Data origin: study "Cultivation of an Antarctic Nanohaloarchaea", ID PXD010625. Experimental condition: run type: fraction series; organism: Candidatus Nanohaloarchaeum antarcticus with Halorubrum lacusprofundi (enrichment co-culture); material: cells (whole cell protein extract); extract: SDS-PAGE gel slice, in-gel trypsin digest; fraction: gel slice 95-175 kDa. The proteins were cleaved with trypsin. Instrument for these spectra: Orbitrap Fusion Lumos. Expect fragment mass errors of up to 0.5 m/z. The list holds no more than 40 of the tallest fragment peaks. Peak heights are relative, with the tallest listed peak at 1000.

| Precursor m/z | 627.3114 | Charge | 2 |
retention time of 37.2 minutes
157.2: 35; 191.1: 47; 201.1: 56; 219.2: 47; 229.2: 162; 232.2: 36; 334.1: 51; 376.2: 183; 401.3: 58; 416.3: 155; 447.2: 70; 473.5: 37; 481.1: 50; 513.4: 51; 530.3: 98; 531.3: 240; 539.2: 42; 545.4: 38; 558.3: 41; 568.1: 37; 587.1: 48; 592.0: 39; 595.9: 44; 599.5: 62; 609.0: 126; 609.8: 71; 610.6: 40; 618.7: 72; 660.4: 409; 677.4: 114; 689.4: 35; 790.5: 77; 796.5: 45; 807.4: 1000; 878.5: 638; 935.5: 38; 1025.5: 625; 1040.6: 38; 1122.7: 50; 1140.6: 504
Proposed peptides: {"IDFAFEDAIGR": "high, 99%"}
Mods: none | Monoisotopic mass: 1252.6088 Da | Mass error: -0.4 ppm
Fragment matches: y1-H2O at 157.2; a2 at 201.1; b2 at 229.2; y2 at 232.2; b3 at 376.2; y4 at 416.3; b4 at 447.2; y5 at 531.3; y6 at 660.4; y7 at 807.4; y8 at 878.5; y9 at 1025.5; y10-H2O at 1122.7; y10 at 1140.6